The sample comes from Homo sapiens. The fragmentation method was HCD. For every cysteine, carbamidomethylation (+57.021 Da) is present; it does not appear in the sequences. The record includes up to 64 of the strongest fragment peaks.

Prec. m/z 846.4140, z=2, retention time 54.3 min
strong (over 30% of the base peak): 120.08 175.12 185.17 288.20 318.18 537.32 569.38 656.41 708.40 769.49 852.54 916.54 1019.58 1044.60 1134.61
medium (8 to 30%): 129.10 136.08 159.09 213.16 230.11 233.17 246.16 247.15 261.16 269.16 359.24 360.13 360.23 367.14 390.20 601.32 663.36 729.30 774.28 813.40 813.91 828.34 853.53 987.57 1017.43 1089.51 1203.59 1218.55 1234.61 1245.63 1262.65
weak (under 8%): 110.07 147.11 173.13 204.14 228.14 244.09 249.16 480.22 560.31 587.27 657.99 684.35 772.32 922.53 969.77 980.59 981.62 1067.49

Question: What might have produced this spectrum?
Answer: DWVSCGAM(+15.99)LSPLLAR
Reliability: probable
Next best: none found

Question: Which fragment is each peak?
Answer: [(656.41, "y6"), (569.38, "y5"), (769.49, "y7"), (175.12, "y1"), (916.54, "y8"), (852.54, "y8-CH4SO"), (1044.60, "y10"), (246.16, "y2"), (359.24, "y3"), (159.09, "imm W"), (987.57, "y9"), (980.59, "y10-CH4SO")]

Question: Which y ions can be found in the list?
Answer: y1, y2, y3, y5, y6, y7, y8, y9 and y10.

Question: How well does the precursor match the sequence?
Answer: Computed m/z 846.4158, giving -2.2 ppm error.

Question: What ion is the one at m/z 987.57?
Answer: m/z 987.57 is identified as y9, representing the last 9 residues (AMLSPLLAR), charge 1+.

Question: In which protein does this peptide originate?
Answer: Ectonucleoside triphosphate diphosphohydrolase 7 (ENTPD7, Q9NQZ7), residues 378 to 392.